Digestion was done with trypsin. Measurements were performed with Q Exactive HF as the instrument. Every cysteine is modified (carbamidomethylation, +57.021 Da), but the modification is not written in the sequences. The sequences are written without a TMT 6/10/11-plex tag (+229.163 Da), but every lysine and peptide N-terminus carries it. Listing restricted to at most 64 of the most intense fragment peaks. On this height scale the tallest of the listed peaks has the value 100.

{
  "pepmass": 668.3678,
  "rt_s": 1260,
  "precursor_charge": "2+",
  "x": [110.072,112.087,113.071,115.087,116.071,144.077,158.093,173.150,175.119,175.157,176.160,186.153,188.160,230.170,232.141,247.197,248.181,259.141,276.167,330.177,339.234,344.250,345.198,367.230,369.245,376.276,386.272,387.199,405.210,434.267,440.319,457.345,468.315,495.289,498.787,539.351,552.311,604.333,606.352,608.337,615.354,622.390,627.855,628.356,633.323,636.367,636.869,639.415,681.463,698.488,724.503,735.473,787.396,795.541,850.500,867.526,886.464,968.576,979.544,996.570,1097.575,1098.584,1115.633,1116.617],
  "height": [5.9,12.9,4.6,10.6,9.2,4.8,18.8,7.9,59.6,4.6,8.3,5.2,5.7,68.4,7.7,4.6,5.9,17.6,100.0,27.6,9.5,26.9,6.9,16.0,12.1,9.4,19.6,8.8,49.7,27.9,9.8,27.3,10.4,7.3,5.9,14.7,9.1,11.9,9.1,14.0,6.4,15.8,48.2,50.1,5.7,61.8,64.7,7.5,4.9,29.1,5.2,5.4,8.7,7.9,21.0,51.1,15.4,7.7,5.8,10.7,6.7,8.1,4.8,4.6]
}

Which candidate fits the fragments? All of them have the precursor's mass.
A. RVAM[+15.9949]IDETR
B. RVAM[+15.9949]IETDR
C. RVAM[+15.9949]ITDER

Candidate A, RVAM[+15.9949]IDETR.

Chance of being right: 99%
Peak annotations:
175.119  y(1)
276.167  y(2)
405.210  y(3)
633.323  y(5)
386.272  b(1)
158.093  y(1)-NH3
259.141  y(2)-NH3
387.199  y(3)-H2O
787.396  y(7)-CH4SO
886.464  y(8)-CH4SO
468.315  b(2)-NH3
539.351  b(3)-NH3
639.415  b(4)-CH4SO
867.526  b(6)-CH4SO
996.570  b(7)-CH4SO
457.345  a(2)
636.367  precursor-CH4SO++
112.087  imm R-NH3
230.170  tag ion
636.869  precursor-CH4SO++ isotope